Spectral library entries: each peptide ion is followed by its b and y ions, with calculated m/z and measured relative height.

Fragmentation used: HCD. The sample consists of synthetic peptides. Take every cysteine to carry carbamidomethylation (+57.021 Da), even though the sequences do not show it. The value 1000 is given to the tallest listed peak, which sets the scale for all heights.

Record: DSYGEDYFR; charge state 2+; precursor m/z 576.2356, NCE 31
175.119; 80 <y1>
203.066; 100 <b2>
322.187; 50 <y2>
423.151; 10 <b4>
475.206; 50 <y7²⁺>
485.251; 190 <y3>
600.278; 230 <y4>
729.320; 200 <y5>
786.342; 1000 <y6>
949.405; 290 <y7>

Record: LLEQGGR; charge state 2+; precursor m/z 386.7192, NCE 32
175.119; 50 <y1>
227.175; 110 <b2>
289.162; 160 <y3>
417.220; 310 <y4>
546.263; 1000 <y5>
659.347; 380 <y6>

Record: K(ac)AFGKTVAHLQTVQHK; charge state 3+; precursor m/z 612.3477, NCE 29
147.113; 30 <y1>
242.150; 50 <b2>
284.172; 20 <y2>
389.218; 20 <b3>
491.777; 60 <b9²⁺>
495.778; 20 <y8²⁺>
548.319; 30 <b10²⁺>
612.346; 1000 <y5>
631.354; 10 <y11²⁺>
712.406; 20 <b13²⁺>
723.912; 40 <y13²⁺>
740.405; 30 <y6>
776.436; 50 <b14²⁺>
797.447; 100 <y14²⁺>
832.965; 30 <y15²⁺>
844.965; 20 <b15²⁺>
845.488; 30 <b8>
853.489; 30 <y7>

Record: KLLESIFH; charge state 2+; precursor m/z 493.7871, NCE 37
156.077; 1000 <y1>
242.186; 60 <b2>
303.145; 590 <y2>
355.270; 30 <b3>
416.229; 50 <y3>
484.313; 10 <b4>
503.261; 120 <y4>
571.345; 40 <b5>
632.304; 80 <y5>
684.429; 30 <b6>
745.388; 210 <y6>
858.472; 100 <y7>

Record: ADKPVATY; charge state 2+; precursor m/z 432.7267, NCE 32
182.081; 1000 <y1>
187.071; 70 <b2>
283.129; 280 <y2>
315.166; 70 <b3>
342.190; 10 <b7²⁺>
412.219; 30 <b4>
511.287; 120 <b5>
550.287; 40 <y5>
582.325; 220 <b6>
678.382; 70 <y6>
683.372; 90 <b7>
793.409; 20 <y7>